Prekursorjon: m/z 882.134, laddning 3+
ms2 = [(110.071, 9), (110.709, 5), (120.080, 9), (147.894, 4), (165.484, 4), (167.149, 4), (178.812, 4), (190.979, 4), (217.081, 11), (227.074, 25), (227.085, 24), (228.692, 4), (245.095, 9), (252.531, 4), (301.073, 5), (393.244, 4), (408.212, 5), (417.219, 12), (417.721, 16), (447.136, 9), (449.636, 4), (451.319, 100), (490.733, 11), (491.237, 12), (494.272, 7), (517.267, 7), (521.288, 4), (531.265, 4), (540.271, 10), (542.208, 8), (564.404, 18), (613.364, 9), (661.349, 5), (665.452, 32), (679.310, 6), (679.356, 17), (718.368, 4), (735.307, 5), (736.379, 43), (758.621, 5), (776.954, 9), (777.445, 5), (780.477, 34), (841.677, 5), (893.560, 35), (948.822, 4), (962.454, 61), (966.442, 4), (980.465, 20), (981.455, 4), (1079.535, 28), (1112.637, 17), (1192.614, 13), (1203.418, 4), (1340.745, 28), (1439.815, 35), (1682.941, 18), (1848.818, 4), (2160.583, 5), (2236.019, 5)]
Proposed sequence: (tmtpro)-SEGTGPM(ox)VLTDDDILDTIK(tmtpro) (prob. 0.99)
Formula: C101[13C]14H192N22[15N]4O41S
Share of listed intensity explained: 54%
Residues the ladder does not order: S1-E2, G3-T4, P6-M7, T10-I14
Peaks accounted for: {"y1": 451.319, "y2": 564.404, "y3": 665.452, "y4": 780.477, "y5": 893.560, "b2": 521.288, "b4": 679.356, "b5": 736.379, "b7": 980.465, "b8": 1079.535, "b9": 1192.614, "b4-H2O": 661.349, "b5-H2O": 718.368, "b7-H2O": 962.454, "int. TD": 217.081, "int. PM(ox)": 245.095, "int. TDDD": 447.136}

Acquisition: The digestion used trypsin. For these measurements the instrument was Orbitrap Exploris 480. Note that fragments of known charge are reported as if singly charged.